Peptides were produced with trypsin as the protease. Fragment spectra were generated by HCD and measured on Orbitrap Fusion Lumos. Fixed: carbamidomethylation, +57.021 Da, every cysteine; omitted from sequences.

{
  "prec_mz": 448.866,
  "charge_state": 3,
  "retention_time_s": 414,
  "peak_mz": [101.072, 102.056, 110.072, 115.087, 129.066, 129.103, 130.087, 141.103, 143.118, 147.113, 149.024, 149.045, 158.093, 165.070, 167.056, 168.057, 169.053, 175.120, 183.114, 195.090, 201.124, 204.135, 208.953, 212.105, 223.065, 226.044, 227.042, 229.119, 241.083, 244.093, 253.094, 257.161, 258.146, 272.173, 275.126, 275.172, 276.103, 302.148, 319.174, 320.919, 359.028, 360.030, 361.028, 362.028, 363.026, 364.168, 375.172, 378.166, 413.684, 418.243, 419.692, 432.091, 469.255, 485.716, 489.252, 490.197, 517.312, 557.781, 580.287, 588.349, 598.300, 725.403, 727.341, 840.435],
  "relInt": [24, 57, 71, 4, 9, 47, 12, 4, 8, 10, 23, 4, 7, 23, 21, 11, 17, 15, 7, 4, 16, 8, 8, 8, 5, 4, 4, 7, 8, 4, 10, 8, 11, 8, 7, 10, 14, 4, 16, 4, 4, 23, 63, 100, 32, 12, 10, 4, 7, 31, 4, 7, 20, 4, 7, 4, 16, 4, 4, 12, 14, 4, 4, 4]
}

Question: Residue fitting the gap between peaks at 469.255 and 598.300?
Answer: They sit 129.045 apart, and that matches glutamate (E) (residue mass 129.043).

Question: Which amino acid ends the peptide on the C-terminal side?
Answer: Lysine (K).

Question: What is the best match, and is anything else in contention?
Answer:
1. M(+15.99)QVDQEEGHQK: firm

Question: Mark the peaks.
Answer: y1 147.113, y2 275.172, y4 469.255, y5 598.300, y6 727.341, y6²⁺ 364.168, y8²⁺ 485.716, b2 276.103, b3 375.172, b4 490.197, y1-H2O 129.103, y1-NH3 130.087, y2-H2O 257.161, y2-NH3 258.146, y5-H2O 580.287, y7-NH3²⁺ 419.692, b2-CH4SO 212.105, immonium Q 101.072, immonium E 102.056, immonium H 110.072

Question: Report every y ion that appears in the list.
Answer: y1, y2, y4, y5, y6 and y8.